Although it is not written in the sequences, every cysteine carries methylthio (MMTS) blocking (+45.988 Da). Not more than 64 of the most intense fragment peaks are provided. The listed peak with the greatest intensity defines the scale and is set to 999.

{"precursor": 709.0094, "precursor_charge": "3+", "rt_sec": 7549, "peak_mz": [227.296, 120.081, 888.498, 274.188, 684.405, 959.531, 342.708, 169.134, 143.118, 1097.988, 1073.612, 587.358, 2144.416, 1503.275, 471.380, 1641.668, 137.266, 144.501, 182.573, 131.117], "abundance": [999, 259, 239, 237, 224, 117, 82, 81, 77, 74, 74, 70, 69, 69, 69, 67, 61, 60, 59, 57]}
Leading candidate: GLEECMSTGVLAGFPVVDVR
Reliability: 90%
Mods: only the fixed ones; Precursor mass error: +0.5 ppm; Stretches of unproven order: G1-L11, G13-F14, V16-D18, V19-R20
Assigned peaks: Imm-F 120.08, a(2) 143.12, y(2) 274.19, y(6) 2+ 342.71, y(5) 587.36, y(6) 684.41, y(8) 888.50, y(9) 959.53

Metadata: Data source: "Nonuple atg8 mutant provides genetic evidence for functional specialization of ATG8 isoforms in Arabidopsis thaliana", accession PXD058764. Origin (species): Arabidopsis thaliana. Experimental condition: strain: Col-0; material: seedlings, 7-day-old; extract: streptavidin pull-down of biotinylated proteins, on-bead trypsin digest. The peptides result from digestion with trypsin. The instrument in this experiment was Orbitrap Exploris 480; ions were fragmented by HCD.